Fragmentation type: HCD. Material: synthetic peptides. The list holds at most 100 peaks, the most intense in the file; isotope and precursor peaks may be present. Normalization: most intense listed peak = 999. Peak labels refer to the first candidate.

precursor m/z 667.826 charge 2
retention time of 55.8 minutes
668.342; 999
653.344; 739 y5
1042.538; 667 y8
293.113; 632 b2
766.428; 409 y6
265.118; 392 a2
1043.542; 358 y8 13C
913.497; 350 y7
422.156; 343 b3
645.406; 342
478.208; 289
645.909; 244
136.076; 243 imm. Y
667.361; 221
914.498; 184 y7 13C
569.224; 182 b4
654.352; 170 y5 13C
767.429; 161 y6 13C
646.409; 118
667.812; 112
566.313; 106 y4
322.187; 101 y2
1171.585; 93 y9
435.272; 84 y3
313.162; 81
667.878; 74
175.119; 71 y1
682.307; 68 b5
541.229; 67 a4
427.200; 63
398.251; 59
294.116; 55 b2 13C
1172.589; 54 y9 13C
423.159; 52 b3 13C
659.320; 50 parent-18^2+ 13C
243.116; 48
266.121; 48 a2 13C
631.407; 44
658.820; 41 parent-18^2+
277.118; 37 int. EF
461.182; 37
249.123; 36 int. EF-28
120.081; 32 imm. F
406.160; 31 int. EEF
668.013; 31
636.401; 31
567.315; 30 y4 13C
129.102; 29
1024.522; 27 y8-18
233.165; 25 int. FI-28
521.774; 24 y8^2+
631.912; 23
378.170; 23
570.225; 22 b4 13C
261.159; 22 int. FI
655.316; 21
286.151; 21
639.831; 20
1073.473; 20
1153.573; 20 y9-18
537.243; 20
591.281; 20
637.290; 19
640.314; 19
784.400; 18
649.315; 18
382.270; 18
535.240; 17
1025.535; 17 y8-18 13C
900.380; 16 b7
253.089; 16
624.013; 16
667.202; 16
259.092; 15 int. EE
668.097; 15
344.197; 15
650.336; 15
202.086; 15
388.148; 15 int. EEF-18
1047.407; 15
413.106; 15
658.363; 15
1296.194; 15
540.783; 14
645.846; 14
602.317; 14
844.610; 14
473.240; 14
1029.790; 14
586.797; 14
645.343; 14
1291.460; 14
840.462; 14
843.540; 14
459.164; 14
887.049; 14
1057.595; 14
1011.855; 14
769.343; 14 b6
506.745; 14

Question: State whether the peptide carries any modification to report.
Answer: No, none.

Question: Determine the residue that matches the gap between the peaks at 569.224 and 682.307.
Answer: Gap of 113.083 observed, consistent with residue mass 113.084 for leucine or isoleucine (L/I).

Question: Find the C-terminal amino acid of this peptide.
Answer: The residue is arginine (R).

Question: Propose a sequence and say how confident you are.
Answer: YEEFISMIFR (99%)

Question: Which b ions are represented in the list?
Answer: b2, b3, b4, b5, b6 and b7.